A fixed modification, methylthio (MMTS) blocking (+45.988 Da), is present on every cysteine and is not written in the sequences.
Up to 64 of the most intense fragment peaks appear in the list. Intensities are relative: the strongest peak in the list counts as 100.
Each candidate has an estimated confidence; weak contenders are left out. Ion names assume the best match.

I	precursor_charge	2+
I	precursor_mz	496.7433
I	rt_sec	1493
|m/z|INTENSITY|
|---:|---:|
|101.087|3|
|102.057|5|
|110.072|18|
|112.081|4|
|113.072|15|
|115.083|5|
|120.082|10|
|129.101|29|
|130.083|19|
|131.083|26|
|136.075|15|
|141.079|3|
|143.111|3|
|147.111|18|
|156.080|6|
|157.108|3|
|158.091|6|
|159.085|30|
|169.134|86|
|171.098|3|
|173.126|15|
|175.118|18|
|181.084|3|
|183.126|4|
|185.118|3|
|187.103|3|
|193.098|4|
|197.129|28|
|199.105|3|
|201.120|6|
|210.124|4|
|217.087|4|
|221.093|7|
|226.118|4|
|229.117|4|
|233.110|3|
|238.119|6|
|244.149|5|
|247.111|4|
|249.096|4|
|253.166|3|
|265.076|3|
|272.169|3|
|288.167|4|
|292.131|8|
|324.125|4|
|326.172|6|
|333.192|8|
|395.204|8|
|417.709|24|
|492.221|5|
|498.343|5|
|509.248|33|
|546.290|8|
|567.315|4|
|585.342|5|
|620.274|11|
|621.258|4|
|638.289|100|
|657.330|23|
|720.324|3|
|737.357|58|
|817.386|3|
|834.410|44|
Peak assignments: y1 at 175.118; y3 at 395.204; y4 at 509.248; y5 at 638.289; y6 at 737.357; y7 at 834.410; y7^2 at 417.709; y1-H2O at 157.108; y1-NH3 at 158.091; y4-NH3 at 492.221; y5-H2O at 620.274; y5-NH3 at 621.258; y6-NH3 at 720.324; y7-NH3 at 817.386; b3-H2O at 238.119; a2 at 131.083; internal-PV-CO at 169.134; internal-GY-CO at 193.098; internal-PV at 197.129; internal-GY at 221.093; internal-VE at 229.117; internal-PVE at 326.172; immonium Y at 136.075
What it could be:
1. GTPVENGYR (99%)
PTMs: none
Mass error: -0.3 ppm
Matched intensity: 62%
Backbone bonds with an ion: 6 of 8
Observed mass: 991.472 Da
Residues whose order the peaks leave open: G1-T2, G7-Y8

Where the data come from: The specimen is from Solanum tuberosum. Sample conditions: material: tuber tissue. The protease here was trypsin. The mass spectrometer was Q Exactive.